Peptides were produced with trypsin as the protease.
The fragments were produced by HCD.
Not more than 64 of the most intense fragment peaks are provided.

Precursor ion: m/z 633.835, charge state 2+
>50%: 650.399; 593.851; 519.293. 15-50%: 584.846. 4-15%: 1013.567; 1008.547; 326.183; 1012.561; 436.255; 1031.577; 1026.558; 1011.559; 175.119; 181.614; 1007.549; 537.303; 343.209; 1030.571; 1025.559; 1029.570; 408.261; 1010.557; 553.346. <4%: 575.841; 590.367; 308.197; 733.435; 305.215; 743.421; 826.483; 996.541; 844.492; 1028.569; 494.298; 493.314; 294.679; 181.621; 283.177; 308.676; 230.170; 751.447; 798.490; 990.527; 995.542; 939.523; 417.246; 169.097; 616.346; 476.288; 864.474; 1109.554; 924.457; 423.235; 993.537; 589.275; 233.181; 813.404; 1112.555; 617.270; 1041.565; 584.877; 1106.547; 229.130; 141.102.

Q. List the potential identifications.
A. [+304.2071]-MT[+79.9663]PPLPAR, 99%

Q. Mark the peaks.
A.
175.119,y1
343.209,y3
553.346,y5
650.399,y6
436.255,b1
617.270,b2
924.457,b5
229.130,y2-17
326.183,y3-17
733.435,y7-98
813.404,y7-18
519.293,b2-98
616.346,b3-98
826.483,b5-98
408.261,a1
589.275,a2
584.846,p-98(2+)
141.102,PA-28 internal
169.097,PA internal
308.197,PPL internal
476.288,PPLPA internal
305.215,whole tag

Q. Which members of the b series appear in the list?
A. b1, b2 and b5.

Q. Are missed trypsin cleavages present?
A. No missed sites.

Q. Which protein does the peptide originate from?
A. Glial fibrillary acidic protein (Gfap, P03995), residues 39 to 46.

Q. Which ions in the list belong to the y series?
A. y1, y3, y5 and y6.